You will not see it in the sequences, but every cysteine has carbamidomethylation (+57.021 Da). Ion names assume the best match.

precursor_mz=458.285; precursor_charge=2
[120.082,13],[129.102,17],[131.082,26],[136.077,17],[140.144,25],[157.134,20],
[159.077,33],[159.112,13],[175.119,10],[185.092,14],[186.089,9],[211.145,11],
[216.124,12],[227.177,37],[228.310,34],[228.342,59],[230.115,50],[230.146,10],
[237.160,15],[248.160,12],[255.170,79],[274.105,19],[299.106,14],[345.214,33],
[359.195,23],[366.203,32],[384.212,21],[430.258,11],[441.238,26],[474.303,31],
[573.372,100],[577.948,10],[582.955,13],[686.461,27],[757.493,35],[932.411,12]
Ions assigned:
175.119,y1 +R
474.303,y4 +VSL
573.372,y5 +V
686.461,y6 +I
757.493,y7 +A
159.077,b2 +SA
230.115,b3 +A
131.082,a2
Top candidate: SAAIVVSLR
Est. probability: 99%
Formula: C40H74N12O12
Protein match: Chemotaxis phosphatase CheX-like domain-containing protein (NCTC10529_00113, A0AAX2J085)

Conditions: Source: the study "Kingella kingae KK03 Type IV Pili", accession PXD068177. Material from Kingella kingae PYKK081 was analysed. Proteomic identification of proteins in purified type IV pili from wild-type Kingella kingae strain KK03, used to find the minor pilins that make up the pilus. A single pilus preparation was analysed; the rest of the study used genetics, adherence, motility and transformation assays. Recorded for this sample: strain: KK03; genotype: wild type; material: purified type IV pili; medium: chocolate agar. Proteolysis: trypsin. The peptides were measured on Orbitrap Exploris 480.